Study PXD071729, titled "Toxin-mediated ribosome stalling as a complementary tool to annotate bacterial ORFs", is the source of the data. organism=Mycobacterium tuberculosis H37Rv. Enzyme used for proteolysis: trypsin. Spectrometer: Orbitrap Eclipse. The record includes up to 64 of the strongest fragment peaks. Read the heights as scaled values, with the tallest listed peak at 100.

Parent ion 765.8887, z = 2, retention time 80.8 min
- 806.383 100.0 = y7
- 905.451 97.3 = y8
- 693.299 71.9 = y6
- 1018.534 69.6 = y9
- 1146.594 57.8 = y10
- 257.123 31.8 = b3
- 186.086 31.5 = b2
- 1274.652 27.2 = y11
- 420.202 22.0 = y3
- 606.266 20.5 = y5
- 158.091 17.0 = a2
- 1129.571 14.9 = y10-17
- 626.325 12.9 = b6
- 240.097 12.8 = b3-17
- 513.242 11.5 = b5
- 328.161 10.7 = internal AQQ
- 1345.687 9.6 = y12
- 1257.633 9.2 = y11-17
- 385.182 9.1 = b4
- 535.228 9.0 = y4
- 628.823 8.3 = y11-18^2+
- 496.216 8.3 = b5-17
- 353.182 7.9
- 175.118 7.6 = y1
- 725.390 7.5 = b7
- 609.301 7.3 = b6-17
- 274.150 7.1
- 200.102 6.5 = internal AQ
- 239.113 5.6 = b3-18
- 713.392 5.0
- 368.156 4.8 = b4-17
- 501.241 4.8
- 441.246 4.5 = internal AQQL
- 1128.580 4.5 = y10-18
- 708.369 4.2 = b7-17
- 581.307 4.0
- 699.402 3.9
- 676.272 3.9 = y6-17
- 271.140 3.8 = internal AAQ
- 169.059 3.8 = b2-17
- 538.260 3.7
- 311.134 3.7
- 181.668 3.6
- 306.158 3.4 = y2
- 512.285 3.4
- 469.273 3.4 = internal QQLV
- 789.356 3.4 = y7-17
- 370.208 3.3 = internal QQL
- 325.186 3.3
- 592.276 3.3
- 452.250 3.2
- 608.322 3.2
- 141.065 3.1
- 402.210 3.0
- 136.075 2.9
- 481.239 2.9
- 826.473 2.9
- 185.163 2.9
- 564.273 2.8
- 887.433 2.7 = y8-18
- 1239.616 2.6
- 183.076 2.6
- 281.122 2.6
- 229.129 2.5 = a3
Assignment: NAAQQLVLSADNMR
Confidence: 99%
Mods: none | Formula: C62H107N21O22S | Monoisotopic mass: 1529.7620 Da | Precursor mass error: +0.5 ppm | Protein match: ESX-1 secretion-associated protein EspB (espB, P9WJD9) | Species: Mycobacterium tuberculosis | Residues whose order the peaks leave open: N1-A2